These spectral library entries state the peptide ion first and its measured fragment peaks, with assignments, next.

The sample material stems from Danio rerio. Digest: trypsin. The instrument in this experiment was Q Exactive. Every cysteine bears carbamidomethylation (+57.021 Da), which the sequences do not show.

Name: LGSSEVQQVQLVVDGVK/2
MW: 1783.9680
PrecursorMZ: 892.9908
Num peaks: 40
129.102 34 y1-H2O
130.086 10 y1-NH3
136.075 24
147.112 29 y1
201.123 14
217.080 14
228.134 14
242.149 11
245.095 11
300.170 17
303.202 19 y3
309.119 14
327.129 20
339.164 12
345.138 15
356.193 10 internal VQQ
371.206 43
409.205 23
418.228 16 y4
517.298 23 y5
522.291 13
556.268 11
574.281 100
616.369 14 y6
687.362 16
729.446 20 y7
840.492 11
857.514 24 y8
858.528 11
929.490 15
956.580 28 y9
1004.580 17
1042.587 11
1084.634 24 y10
1195.670 21 y11-NH3
1196.705 10
1212.694 30 y11
1311.760 16 y12
1320.695 10
1329.680 24
Match confidence: very high

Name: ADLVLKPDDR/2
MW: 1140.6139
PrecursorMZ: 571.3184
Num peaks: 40
84.045 6
84.081 16 imm(K-NH3)
86.097 100 imm(L/I)
102.055 4
110.071 8
116.071 11
120.081 6
129.102 37
130.086 11
136.076 18
143.081 9
147.113 26
161.092 11
171.076 10
173.128 5
175.119 17 y1
185.165 6 internal LV-CO
187.144 5
189.087 14
201.123 8
213.159 4 internal LV
215.139 4
242.187 4 internal LK
248.160 6
249.160 12
277.153 6
284.160 15
290.145 23 y2
294.180 10
300.155 21 b3
399.224 8 b4
478.283 5 y8(2+)
502.224 19 y4
589.331 5
630.319 13 y5
676.363 18
743.404 25 y6
839.424 22
842.470 7 y7
952.504 8
Match confidence: high